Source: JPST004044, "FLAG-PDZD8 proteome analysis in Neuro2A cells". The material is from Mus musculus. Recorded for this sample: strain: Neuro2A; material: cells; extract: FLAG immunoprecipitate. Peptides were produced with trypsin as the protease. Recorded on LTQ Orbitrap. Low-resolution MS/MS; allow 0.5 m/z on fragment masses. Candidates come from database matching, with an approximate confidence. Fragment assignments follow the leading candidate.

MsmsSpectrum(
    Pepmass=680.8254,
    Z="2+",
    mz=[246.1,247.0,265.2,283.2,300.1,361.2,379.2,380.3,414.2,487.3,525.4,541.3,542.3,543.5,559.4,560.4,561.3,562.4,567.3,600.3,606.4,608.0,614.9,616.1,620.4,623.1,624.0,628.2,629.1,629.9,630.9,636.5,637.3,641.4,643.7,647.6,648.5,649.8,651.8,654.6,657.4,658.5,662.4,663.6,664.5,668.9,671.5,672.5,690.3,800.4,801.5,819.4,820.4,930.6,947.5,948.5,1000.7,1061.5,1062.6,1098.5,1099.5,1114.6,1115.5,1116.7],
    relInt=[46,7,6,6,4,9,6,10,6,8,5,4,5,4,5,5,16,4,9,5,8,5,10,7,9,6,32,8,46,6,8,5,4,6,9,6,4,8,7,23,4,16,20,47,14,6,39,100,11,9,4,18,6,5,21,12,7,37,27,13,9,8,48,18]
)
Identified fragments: 246.1 is y2; 283.2 is b2-NH3; 300.1 is b2; 361.2 is y3; 414.2 is b3; 525.4 is b4-NH3; 542.3 is b4; 561.3 is y5; 562.4 is y5 13C; 614.9 is y10-H2O++; 624.0 is y10++; 690.3 is y6; 800.4 is b6; 819.4 is y7; 820.4 is y7 13C; 947.5 is y8; 948.5 is y8 13C; 1061.5 is y9; 1062.6 is y9 13C; 1098.5 is b9-NH3; 1099.5 is b9-NH3 13C; 1115.5 is b9; 1116.7 is b9 13C
Rank 1: NK[Carbamidomethyl]NQEESIDAR (35%) / [Carbamidomethyl]-NKNQEESIDAR (35%) / anything else (30%)
Too few site-determining ions to place the modification firmly.
Measured neutral mass: 1359.636 Da